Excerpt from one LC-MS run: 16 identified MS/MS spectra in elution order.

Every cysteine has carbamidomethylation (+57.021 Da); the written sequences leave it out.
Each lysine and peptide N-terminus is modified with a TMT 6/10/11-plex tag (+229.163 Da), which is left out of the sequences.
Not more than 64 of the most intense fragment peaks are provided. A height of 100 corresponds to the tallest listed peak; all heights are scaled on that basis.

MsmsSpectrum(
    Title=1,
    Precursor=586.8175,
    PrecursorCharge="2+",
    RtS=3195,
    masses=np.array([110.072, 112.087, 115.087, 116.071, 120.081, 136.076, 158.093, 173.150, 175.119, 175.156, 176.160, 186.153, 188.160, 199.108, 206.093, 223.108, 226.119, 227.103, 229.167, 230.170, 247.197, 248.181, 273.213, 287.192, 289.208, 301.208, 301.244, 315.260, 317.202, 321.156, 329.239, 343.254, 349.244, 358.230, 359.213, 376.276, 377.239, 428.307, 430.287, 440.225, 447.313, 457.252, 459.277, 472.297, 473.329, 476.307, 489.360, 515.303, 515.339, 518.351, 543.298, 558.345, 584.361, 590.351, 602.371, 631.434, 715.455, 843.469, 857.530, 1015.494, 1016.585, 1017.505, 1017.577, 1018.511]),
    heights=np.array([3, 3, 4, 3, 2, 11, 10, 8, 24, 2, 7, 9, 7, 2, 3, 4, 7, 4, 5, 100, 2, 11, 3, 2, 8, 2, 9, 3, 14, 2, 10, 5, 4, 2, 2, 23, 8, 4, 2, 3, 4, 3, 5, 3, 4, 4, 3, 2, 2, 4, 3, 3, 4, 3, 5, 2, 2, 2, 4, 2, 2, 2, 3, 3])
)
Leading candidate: FVNGTSYR (probable)
Error: +1.4 ppm
Bonds covered: 4 of 7
Precursor neutral mass: 1171.620 Da
Peak labels:
230.170 tag ion
175.119 y1
136.076 Imm-Y
158.093 y1-NH3
377.239 b1
476.307 b2
349.244 a1
112.087 Imm-R-NH3
590.351 b3
321.156 y2-NH3
120.081 Imm-F

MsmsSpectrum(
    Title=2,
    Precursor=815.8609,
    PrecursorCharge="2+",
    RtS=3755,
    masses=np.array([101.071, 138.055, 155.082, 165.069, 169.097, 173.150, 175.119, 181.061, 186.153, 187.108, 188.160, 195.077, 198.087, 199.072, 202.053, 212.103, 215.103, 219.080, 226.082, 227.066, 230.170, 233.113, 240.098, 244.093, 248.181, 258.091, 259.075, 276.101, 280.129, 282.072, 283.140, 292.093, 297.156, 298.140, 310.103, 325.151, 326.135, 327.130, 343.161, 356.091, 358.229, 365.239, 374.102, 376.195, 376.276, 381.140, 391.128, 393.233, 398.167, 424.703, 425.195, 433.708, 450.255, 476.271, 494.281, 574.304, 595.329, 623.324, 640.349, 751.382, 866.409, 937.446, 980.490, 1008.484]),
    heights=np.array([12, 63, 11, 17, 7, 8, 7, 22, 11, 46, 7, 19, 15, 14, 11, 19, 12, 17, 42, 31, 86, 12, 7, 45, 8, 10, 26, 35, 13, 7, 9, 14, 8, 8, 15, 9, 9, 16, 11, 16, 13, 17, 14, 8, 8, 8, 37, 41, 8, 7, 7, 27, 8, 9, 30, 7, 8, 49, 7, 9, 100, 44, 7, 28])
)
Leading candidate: YTEQDAAM(+15.99)QDVD (confident)
Error: +2.5 ppm
Bonds covered: 8 of 11
Precursor neutral mass: 1629.707 Da
Peak labels:
866.409 b5
230.170 tag ion
623.324 b3
937.446 b6
393.233 b1
391.128 internal M(+15.99)QD
494.281 b2
1008.484 b7
365.239 a1
233.113 y2
215.103 y2-H2O
101.071 Imm-Q
343.161 internal QDV
476.271 b2-H2O
751.382 b4
595.329 a3
980.490 a7

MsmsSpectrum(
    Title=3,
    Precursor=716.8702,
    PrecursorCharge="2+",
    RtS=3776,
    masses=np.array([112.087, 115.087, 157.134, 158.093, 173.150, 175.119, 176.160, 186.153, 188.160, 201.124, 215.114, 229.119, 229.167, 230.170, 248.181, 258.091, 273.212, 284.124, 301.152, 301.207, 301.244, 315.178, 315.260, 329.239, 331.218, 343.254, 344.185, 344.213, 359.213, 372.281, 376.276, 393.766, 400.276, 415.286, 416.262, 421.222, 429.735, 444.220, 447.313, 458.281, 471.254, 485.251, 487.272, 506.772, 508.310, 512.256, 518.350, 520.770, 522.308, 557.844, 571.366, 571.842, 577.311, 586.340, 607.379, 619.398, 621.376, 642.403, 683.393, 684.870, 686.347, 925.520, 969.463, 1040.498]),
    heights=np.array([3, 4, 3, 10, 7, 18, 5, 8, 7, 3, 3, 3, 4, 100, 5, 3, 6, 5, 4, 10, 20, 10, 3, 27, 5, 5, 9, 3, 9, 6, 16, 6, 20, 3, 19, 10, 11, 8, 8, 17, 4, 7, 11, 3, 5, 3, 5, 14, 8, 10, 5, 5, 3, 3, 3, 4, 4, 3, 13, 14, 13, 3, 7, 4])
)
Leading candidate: VAPADIEEGM(+15.99)R (confident)
Error: +1.9 ppm
Bonds covered: 5 of 10
Precursor neutral mass: 1431.726 Da
Peak labels:
230.170 tag ion
329.239 b1
301.244 a1
400.276 b2
175.119 y1
684.870 precursor-CH4SO^2
683.393 b5
686.347 y6-CH4SO
315.178 y3-CH4SO
158.093 y1-NH3
444.220 y4-CH4SO
969.463 y9-CH4SO
372.281 a2
1040.498 y10-CH4SO
925.520 b7
112.087 Imm-R-NH3

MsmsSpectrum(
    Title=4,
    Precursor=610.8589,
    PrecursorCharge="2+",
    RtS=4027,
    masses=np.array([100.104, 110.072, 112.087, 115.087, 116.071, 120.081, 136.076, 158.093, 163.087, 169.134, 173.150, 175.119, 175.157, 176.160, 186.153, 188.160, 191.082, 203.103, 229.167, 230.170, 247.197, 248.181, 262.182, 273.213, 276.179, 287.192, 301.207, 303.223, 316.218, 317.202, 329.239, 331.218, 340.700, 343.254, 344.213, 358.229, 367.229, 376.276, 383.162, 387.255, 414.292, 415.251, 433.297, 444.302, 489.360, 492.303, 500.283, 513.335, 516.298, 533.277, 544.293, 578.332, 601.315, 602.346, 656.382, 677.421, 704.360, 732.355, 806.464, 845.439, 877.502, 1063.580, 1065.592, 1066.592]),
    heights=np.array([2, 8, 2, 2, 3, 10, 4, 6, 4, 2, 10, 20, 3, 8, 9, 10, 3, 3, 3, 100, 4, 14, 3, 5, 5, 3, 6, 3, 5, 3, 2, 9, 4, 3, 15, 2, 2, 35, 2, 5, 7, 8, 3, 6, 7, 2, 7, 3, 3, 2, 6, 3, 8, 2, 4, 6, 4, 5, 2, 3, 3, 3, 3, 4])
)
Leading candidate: NAEGMLK (confident)
Error: +2.6 ppm
Bonds covered: 6 of 6
Precursor neutral mass: 1219.703 Da
Peak labels:
230.170 tag ion
376.276 y1
344.213 b1
601.315 b4
415.251 b2
489.360 y2
677.421 y4
544.293 b3
387.255 a2
316.218 a1
732.355 b5
704.360 a5
877.502 y6
516.298 a3
845.439 b6
602.346 precursor-NH3^2
806.464 y5

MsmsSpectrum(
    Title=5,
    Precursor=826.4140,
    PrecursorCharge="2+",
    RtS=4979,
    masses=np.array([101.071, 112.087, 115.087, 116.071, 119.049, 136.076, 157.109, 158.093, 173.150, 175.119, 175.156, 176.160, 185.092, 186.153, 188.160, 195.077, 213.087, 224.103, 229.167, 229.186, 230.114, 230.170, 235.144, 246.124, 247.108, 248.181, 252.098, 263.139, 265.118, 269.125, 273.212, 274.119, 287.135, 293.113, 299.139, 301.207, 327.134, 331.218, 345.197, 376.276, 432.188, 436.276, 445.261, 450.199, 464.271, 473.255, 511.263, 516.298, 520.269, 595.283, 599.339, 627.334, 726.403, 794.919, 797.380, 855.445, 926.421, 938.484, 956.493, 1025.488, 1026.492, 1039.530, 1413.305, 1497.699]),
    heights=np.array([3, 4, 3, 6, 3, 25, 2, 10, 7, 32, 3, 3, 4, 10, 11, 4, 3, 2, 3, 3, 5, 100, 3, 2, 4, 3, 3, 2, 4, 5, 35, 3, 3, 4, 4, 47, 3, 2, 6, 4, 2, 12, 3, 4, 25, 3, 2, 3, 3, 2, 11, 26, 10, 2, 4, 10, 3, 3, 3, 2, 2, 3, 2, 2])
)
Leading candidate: AYYVETTQYER (confident)
Error: +2.5 ppm
Bonds covered: 8 of 10
Precursor neutral mass: 1650.813 Da
Peak labels:
230.170 tag ion
301.207 b1
273.212 a1
175.119 y1
627.334 b3
464.271 b2
136.076 Imm-Y
436.276 a2
599.339 a3
158.093 y1-NH3
855.445 b5
726.403 b4
230.114 internal TQ
265.118 internal YE-CO
797.380 y6
450.199 y3-NH3
299.139 internal YY-CO
112.087 Imm-R-NH3
293.113 internal YE
926.421 y7
1039.530 b7-H2O
235.144 internal YV-CO
956.493 b6
287.135 y2-NH3
938.484 b6-H2O
327.134 internal YY
101.071 Imm-Q
157.109 y1-H2O
1026.492 y8+i
1025.488 y8
595.283 y4
263.139 internal YV

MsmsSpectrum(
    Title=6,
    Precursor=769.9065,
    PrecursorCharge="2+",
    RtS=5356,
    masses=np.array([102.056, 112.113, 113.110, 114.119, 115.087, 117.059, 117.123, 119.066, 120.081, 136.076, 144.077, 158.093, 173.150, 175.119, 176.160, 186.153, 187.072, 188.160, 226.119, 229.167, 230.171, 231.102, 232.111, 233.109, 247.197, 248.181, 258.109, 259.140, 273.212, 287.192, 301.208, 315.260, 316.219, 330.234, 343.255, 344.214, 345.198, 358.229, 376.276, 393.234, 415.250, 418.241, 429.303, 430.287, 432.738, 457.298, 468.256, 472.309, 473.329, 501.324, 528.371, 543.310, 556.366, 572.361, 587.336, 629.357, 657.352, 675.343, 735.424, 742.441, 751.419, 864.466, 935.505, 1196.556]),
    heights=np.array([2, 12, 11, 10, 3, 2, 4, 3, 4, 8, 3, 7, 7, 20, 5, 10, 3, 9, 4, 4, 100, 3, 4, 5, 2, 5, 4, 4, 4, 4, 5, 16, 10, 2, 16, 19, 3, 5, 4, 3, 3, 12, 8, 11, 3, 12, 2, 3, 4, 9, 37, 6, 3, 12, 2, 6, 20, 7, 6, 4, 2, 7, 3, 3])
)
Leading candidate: ISAAYEAGEAATR (confident)
Error: +2.9 ppm
Bonds covered: 9 of 12
Precursor neutral mass: 1537.798 Da
Peak labels:
230.171 tag ion
175.119 y1
315.260 a1
343.255 b1
418.241 y4
572.361 b4
430.287 b2
501.324 b3
136.076 Imm-Y
675.343 y7
158.093 y1-NH3
864.466 b6
735.424 b5
259.140 y2-NH3
473.329 a3
258.109 internal EAG
1196.556 y12
935.505 b7
102.056 Imm-E

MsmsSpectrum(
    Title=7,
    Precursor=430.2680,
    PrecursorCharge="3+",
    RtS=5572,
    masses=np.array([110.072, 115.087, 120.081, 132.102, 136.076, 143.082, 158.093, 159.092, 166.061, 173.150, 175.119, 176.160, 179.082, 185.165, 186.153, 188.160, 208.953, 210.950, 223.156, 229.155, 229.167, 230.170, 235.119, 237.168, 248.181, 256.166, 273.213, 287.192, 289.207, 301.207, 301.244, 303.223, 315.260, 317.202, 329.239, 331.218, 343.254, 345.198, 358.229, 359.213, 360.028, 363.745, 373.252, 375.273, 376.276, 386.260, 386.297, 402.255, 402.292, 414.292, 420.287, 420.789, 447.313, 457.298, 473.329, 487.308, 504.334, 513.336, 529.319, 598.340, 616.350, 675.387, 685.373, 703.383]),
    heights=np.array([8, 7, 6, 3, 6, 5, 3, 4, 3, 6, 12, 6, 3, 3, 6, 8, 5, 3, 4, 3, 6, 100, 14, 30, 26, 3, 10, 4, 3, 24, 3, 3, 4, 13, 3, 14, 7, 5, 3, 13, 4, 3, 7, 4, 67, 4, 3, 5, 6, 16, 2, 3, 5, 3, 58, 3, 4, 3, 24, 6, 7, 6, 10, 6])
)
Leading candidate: ALDSSIPK (confident)
Error: +1.4 ppm
Bonds covered: 7 of 7
Precursor neutral mass: 1287.782 Da
Peak labels:
230.170 tag ion
376.276 y1
473.329 y2
237.168 y2^2
529.319 b3
301.207 b1
414.292 b2
273.213 a1
685.373 b5-H2O
616.350 b4
598.340 b4-H2O
703.383 b5
675.387 a5
386.297 a2

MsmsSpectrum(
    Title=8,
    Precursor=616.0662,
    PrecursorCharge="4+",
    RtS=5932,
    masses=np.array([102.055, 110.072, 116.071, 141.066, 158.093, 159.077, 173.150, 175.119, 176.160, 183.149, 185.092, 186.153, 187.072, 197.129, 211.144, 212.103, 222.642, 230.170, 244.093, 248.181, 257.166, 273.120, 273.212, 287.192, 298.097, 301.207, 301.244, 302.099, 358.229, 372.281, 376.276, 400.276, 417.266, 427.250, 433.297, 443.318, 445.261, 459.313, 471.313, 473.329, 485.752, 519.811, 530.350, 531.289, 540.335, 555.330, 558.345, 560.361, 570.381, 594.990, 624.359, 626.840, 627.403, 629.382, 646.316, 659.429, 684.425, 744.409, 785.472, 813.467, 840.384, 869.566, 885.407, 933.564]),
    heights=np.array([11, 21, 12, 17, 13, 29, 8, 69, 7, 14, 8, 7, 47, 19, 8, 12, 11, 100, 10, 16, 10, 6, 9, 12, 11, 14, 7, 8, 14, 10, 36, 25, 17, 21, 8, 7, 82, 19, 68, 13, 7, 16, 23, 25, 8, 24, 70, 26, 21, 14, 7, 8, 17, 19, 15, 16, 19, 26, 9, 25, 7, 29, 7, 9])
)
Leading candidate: AGSIADADATECHPIVTM(+15.99)K (confident)
Error: -1.5 ppm
Bonds covered: 9 of 18
Precursor neutral mass: 2460.236 Da
Peak labels:
230.170 tag ion
445.261 b3
558.345 b4
376.276 y1
869.566 y6-CH4SO
744.409 b6
560.361 y3-CH4SO
530.350 a4
110.072 Imm-H
427.250 b3-H2O
459.313 y2-CH4SO
629.382 b5
417.266 a3
659.429 y4-CH4SO
358.229 b2
301.207 b1
102.055 Imm-E
273.212 a1
933.564 y6
302.099 internal DAD
540.335 b4-H2O
624.359 y3

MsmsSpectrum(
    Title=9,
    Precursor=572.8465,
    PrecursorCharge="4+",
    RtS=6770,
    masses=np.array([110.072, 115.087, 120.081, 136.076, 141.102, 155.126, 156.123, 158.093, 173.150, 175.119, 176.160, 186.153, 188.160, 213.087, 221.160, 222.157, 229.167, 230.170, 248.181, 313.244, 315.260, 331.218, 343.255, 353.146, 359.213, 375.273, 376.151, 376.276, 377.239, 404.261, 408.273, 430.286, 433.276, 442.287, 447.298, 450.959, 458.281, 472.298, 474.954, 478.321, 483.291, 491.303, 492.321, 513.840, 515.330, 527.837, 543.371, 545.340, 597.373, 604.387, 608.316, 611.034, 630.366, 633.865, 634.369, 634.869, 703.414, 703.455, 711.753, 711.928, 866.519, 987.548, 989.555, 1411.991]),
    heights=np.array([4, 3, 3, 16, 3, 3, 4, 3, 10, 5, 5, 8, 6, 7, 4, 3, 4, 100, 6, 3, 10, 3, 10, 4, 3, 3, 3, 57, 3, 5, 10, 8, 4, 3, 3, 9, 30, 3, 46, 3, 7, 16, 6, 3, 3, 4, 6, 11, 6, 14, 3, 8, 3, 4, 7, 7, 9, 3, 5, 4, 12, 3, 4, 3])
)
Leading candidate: IDKPAARPDYVIDK (confident)
Error: +2.6 ppm
Bonds covered: 11 of 13
Precursor neutral mass: 2287.357 Da
Peak labels:
230.170 tag ion
376.276 y1
474.954 b9^3
458.281 b2
136.076 Imm-Y
491.303 y2
604.387 y3
866.519 y5
343.255 b1
408.273 b3^2
315.260 a1
703.414 b9-NH3^2
611.034 y12^3
430.286 a2
213.087 internal PD
492.321 b5^2
597.373 b7-NH3^2
404.261 b7^3
711.928 b9^2
527.837 b6^2
703.455 y4
376.151 internal PDY
608.316 internal PAARPD

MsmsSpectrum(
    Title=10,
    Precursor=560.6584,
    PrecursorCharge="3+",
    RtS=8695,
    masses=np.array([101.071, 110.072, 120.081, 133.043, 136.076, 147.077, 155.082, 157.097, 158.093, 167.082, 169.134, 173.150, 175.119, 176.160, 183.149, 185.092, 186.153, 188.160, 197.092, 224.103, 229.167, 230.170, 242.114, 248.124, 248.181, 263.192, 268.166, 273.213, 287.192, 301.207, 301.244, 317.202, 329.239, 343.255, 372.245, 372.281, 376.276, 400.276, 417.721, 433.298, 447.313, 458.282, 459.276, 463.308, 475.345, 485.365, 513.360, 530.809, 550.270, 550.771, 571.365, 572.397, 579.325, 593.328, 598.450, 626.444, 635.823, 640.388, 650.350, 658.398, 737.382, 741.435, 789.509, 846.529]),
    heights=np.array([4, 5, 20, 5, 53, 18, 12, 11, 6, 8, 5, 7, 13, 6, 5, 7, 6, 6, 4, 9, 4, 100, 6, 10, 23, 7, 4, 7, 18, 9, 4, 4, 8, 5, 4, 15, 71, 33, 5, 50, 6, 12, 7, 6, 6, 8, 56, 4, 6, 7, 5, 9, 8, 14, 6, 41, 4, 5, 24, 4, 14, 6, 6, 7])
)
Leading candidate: GILLYGPSGCGK (confident)
Error: +3.1 ppm
Bonds covered: 11 of 11
Precursor neutral mass: 1678.953 Da
Peak labels:
230.170 tag ion
376.276 y1
513.360 b3
136.076 Imm-Y
433.298 y2
626.444 b4
400.276 b2
650.350 y4
287.192 b1
372.281 a2
737.382 y5
593.328 y3
155.082 internal GP
157.097 internal PS-CO
224.103 internal GPS-H2O
167.082 internal PS-H2O
485.365 a3
185.092 internal PS
846.529 b6
598.450 a4
789.509 b5
242.114 internal GPS
417.721 y6^2
133.043 Imm-C(cam)

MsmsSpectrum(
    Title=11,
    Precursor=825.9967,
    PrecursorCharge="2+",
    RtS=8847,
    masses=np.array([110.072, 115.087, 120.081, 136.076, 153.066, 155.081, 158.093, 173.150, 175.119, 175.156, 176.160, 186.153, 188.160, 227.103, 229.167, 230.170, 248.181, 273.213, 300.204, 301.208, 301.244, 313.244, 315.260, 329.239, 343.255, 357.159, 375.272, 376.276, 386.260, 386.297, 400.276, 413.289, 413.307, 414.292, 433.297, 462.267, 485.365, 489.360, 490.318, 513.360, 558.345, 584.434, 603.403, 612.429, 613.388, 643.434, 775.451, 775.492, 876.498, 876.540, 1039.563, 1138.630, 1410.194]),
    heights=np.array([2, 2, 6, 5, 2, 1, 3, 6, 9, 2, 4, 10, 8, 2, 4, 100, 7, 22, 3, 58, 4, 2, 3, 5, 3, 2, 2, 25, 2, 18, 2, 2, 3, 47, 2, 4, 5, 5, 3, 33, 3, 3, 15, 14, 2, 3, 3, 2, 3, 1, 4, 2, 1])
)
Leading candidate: AIVVYTGDNLK (confident)
Error: +1.8 ppm
Bonds covered: 9 of 10
Precursor neutral mass: 1649.979 Da
Peak labels:
230.170 tag ion
301.208 b1
414.292 b2
513.360 b3
376.276 y1
273.213 a1
386.297 a2
603.403 y3
612.429 b4
489.360 y2
136.076 Imm-Y
485.365 a3
1039.563 y7
876.498 y6
775.451 y5
584.434 a4
775.492 b5
1138.630 y8
876.540 b6

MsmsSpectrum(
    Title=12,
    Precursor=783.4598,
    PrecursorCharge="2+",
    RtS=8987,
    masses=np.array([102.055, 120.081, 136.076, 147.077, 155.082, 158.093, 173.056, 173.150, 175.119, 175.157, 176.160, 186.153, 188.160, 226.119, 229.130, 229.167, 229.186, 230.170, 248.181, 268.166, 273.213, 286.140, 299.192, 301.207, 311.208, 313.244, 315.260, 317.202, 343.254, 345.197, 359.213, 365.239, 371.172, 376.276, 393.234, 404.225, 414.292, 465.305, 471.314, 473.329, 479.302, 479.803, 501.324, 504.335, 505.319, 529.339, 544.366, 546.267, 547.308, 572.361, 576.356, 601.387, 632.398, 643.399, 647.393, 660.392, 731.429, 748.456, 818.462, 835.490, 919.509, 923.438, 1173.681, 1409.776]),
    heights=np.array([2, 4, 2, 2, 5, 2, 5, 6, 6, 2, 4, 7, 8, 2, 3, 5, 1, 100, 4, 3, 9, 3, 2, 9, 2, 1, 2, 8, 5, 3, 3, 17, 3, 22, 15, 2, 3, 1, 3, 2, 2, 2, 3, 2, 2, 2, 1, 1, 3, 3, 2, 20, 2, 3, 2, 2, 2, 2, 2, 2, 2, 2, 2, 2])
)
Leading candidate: YPGLASFPQK (confident)
Error: +2.0 ppm
Bonds covered: 8 of 9
Precursor neutral mass: 1564.905 Da
Peak labels:
230.170 tag ion
376.276 y1
601.387 y3
365.239 a1
393.234 b1
120.081 Imm-F
268.166 internal PGL
547.308 b3
835.490 y5
632.398 a4
136.076 Imm-Y
1173.681 y9
660.392 b4
731.429 b5
818.462 b6
504.335 y2
748.456 y4

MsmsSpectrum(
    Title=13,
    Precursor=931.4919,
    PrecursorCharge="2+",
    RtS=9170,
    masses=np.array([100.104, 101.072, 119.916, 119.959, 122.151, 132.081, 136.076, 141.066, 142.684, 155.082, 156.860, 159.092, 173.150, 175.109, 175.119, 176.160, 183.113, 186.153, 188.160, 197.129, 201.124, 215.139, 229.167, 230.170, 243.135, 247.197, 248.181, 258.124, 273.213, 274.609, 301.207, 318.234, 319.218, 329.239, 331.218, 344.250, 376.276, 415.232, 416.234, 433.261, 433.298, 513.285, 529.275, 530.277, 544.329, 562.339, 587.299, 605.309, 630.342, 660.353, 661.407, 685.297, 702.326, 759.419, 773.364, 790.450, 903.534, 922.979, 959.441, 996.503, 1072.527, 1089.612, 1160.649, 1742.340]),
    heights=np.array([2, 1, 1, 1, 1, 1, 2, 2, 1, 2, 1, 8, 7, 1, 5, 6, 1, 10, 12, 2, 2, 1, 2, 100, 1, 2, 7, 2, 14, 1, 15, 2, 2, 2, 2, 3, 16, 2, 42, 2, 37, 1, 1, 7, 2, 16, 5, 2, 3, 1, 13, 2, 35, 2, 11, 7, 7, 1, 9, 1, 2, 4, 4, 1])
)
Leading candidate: ADNGDAWLEVEGK (confident)
Error: +3.7 ppm
Bonds covered: 12 of 12
Precursor neutral mass: 1860.969 Da
Peak labels:
230.170 tag ion
416.234 b2
433.298 y2
702.326 b5
562.339 y3
376.276 y1
301.207 b1
273.213 a1
661.407 y4
773.364 b6
959.441 b7
159.092 Imm-W
530.277 b3
790.450 y5
903.534 y6
587.299 b4
1160.649 y8
1089.612 y7
685.297 b5-NH3
258.124 internal AW
1072.527 b8
544.329 y3-H2O
922.979 precursor-NH3^2
243.135 internal LE
215.139 internal LE-CO

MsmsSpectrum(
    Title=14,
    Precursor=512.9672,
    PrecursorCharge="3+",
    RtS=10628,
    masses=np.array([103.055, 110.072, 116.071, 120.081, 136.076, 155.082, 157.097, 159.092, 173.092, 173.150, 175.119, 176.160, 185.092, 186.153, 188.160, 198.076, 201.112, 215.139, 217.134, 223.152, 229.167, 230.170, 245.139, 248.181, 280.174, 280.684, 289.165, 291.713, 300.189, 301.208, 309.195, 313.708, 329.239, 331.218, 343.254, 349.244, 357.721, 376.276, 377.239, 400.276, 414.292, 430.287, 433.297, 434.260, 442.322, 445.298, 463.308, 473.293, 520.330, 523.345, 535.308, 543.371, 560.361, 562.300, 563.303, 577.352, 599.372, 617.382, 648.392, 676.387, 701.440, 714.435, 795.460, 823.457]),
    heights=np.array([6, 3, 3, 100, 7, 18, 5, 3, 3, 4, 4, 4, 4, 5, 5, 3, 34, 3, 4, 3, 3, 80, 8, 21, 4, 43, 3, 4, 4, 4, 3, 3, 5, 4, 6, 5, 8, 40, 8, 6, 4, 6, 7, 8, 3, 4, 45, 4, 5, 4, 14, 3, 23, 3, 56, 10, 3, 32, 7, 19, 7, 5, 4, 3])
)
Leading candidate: FGELFPGPSK (confident)
Error: +2.9 ppm
Bonds covered: 9 of 9
Precursor neutral mass: 1535.880 Da
Peak labels:
120.081 Imm-F
230.170 tag ion
563.303 b3
463.308 y2
280.684 y3^2
376.276 y1
617.382 y4
560.361 y3
676.387 b4
155.082 internal PG
535.308 a3
434.260 b2
377.239 b1
357.721 y5^2
648.392 a4
349.244 a1
714.435 y5
157.097 internal PS-CO
445.298 y2-H2O
185.092 internal PS
795.460 a5
300.189 y4-H2O^2
223.152 y2-H2O^2
309.195 y4^2
823.457 b5
599.372 y4-H2O

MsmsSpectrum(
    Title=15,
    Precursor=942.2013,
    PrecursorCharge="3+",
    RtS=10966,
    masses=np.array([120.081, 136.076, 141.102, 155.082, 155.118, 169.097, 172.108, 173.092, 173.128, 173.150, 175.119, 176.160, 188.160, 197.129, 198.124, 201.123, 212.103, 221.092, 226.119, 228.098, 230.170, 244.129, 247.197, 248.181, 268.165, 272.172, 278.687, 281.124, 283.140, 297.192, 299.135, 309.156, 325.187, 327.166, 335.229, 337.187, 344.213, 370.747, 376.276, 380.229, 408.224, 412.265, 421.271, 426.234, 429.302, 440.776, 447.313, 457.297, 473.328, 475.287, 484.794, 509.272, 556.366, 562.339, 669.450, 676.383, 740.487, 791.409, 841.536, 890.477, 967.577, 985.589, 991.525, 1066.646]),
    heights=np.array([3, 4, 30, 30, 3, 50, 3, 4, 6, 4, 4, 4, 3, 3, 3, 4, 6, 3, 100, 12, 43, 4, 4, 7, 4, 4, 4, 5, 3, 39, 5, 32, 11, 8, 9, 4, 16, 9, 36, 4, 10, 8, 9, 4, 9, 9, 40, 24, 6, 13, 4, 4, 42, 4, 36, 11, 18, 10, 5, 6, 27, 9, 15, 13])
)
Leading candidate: NIVIATGSVPAGVPGATVTVDNDAK (confident)
Error: +2.6 ppm
Bonds covered: 14 of 24
Precursor neutral mass: 2823.582 Da
Peak labels:
226.119 internal PAG
230.170 tag ion
556.366 b3
447.313 y2
669.450 b4
376.276 y1
967.577 b8-H2O
457.297 b2
740.487 b5
344.213 b1
991.525 y7
1066.646 b9-H2O
325.187 internal VPAG
676.383 y4
791.409 y5
429.302 a2
985.589 b8
327.166 internal PGAT
890.477 y6
841.536 b6
562.339 y3
426.234 internal PGATV
268.165 internal VPA
244.129 internal GSV

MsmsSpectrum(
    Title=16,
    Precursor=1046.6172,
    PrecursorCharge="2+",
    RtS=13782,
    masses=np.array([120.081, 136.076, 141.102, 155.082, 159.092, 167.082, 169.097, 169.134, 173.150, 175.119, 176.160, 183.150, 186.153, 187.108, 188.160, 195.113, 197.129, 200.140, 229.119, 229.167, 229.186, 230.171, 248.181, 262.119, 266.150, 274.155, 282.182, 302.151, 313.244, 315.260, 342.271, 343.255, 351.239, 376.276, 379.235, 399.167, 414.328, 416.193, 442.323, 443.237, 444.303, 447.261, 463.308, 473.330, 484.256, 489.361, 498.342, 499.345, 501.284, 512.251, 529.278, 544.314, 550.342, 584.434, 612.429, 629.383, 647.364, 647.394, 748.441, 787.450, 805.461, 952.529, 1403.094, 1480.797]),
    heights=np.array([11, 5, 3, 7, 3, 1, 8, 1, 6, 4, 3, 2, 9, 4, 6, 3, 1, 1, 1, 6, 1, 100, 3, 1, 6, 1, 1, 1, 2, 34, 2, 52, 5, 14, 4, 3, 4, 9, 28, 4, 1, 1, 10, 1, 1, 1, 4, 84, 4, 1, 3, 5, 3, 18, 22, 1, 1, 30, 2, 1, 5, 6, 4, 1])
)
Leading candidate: IVGIPGFNIFGTPSSK (confident)
Error: +3.1 ppm
Bonds covered: 11 of 15
Precursor neutral mass: 2091.220 Da
Peak labels:
230.171 tag ion
499.345 b3
343.255 b1
315.260 a1
647.394 y4
442.323 b2
612.429 b4
584.434 a4
376.276 y1
120.081 Imm-F
463.308 y2
416.193 internal PGFN
155.082 internal PG
952.529 y7
805.461 y6
414.328 a2
550.342 y3
529.278 internal PGFNI
748.441 y5
629.383 y4-H2O
1480.797 y12
302.151 internal PGF
262.119 internal FN
787.450 y6-H2O

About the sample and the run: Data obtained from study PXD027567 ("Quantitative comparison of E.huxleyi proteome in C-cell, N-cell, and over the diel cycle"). Source species: Emiliania huxleyi. Quantitative TMT proteomics of whole-cell Emiliania huxleyi proteome over a 24 hour light/dark cycle, and comparing calcifying C-cells with non-calcifying N-cells. The design samples time points across the diel cycle. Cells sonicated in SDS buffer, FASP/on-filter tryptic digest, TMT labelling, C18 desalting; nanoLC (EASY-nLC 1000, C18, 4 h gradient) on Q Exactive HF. The proteins were cleaved with trypsin. MS/MS on Q Exactive HF, fragmentation by HCD.